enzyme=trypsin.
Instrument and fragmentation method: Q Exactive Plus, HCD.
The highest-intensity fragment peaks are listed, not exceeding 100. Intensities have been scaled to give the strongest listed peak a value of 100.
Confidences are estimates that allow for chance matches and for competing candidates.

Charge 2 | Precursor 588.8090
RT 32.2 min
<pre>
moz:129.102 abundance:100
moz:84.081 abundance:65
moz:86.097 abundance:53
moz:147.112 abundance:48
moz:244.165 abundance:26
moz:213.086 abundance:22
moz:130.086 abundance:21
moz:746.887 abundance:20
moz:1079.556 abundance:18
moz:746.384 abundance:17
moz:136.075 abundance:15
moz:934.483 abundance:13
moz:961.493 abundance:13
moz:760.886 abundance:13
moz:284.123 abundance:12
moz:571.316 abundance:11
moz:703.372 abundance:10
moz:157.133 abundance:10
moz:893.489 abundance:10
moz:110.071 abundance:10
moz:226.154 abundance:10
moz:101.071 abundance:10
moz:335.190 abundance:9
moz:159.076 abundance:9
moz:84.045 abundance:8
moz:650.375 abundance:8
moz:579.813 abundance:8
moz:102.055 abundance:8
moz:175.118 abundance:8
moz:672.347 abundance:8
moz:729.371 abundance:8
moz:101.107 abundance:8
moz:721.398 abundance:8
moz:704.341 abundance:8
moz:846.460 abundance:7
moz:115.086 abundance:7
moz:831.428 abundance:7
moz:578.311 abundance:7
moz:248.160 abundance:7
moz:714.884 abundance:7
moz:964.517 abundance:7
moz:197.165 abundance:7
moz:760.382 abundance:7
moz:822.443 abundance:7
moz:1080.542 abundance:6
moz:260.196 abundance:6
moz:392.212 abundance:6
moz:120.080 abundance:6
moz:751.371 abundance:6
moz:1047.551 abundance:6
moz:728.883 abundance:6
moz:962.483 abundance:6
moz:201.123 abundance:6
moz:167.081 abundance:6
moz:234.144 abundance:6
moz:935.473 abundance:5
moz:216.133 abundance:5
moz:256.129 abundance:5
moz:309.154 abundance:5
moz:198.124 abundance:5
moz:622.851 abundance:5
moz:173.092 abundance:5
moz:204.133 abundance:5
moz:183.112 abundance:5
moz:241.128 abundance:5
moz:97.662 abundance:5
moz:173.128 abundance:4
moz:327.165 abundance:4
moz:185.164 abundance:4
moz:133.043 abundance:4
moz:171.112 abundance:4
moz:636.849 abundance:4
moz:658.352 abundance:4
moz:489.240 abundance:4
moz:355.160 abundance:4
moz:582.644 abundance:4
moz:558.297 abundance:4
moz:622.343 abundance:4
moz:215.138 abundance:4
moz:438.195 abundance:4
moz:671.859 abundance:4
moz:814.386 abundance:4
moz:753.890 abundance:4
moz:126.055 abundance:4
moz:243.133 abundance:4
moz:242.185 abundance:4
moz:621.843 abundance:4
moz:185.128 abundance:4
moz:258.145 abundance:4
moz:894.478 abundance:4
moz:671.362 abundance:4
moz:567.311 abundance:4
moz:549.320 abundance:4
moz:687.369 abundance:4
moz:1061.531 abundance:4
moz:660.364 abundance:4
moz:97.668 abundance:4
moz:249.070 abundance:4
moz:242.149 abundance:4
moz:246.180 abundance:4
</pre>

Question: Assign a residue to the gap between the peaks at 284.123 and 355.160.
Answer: Here the gap is 71.037, a match for alanine (A) with its residue mass of 71.037.

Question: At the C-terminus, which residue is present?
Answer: That is lysine (K).

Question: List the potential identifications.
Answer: PDAATATTLSTK
ID confidence: 99%

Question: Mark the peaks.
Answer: 147.112 -> y1 | 248.160 -> y2 | 335.190 -> y3 | 549.320 -> y5 | 650.375 -> y6 | 721.398 -> y7 | 822.443 -> y8 | 893.489 -> y9 | 964.517 -> y10 | 1079.556 -> y11 | 213.086 -> b2 | 284.123 -> b3 | 355.160 -> b4 | 129.102 -> y1-H2O | 130.086 -> y1-NH3 | 1061.531 -> y11-H2O | 438.195 -> b5-H2O | 256.129 -> a3 | 327.165 -> a4 | 84.081 -> immonium K-NH3 | 86.097 -> immonium L/I | 101.107 -> immonium K

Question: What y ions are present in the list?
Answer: y1, y2, y3, y5, y6, y7, y8, y9, y10 and y11.

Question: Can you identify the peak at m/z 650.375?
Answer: m/z 650.375 is labelled y6, which refers to the last 6 residues (TTLSTK), charge 1+.

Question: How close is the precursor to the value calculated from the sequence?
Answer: Expected m/z 588.8090; deviation +0.1 ppm.